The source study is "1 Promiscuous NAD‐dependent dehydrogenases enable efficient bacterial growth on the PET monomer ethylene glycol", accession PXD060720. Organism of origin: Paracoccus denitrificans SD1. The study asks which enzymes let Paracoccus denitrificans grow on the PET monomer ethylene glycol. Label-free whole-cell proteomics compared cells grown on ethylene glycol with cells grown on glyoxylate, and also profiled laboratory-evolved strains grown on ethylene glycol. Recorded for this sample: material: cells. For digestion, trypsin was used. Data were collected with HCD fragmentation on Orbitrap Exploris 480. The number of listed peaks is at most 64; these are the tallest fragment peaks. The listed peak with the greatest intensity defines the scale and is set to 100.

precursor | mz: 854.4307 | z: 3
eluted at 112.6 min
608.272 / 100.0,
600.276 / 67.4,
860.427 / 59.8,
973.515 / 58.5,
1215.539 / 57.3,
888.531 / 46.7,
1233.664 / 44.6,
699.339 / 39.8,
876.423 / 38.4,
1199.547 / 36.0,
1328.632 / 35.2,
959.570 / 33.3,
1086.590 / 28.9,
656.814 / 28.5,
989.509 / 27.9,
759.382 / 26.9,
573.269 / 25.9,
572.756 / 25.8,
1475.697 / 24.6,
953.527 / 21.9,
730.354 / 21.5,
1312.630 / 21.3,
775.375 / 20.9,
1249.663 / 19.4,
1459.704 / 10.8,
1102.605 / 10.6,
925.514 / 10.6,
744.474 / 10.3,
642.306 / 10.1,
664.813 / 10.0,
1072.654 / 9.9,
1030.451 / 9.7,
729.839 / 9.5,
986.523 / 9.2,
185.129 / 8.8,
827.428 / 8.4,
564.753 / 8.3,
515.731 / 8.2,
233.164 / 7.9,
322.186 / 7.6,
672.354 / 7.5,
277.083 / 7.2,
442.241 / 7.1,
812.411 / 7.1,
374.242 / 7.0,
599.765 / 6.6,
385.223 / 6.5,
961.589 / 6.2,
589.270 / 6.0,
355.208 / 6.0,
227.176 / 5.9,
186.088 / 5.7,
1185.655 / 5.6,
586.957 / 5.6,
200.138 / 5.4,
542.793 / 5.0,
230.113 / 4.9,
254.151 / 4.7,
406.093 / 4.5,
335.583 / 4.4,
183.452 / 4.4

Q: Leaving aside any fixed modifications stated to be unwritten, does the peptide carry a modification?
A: Yes, specifically oxidation on W7.

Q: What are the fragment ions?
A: y3 +HAK (355.208); y4 +S (442.241); y6 +VM (672.354); y7 +S (759.382); y8 +T (860.427); y9 +L (973.515); y10 +I (1086.590); y11 +F (1233.664); b3 +RID (385.223); b6 +QGE (699.339); b8 +W(+15.99)E (1030.451); b8^2 (515.731); b9^2 +N (572.756); b10 +A (1215.539); b10^2 (608.272); b11 +L (1328.632); b11^2 (664.813); b12 +F (1475.697); y2-18 (200.138); b10-17^2 (599.765); b12-17^2 (729.839); int. AL (185.129); int. QG (186.088); int. IL (227.176); int. LFI (374.242)

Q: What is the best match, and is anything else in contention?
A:
1. RIDQGEW(+15.99)ENALFILTSVMSHAK - good, 95%

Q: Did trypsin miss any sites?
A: 1, on the C-terminal side of R1.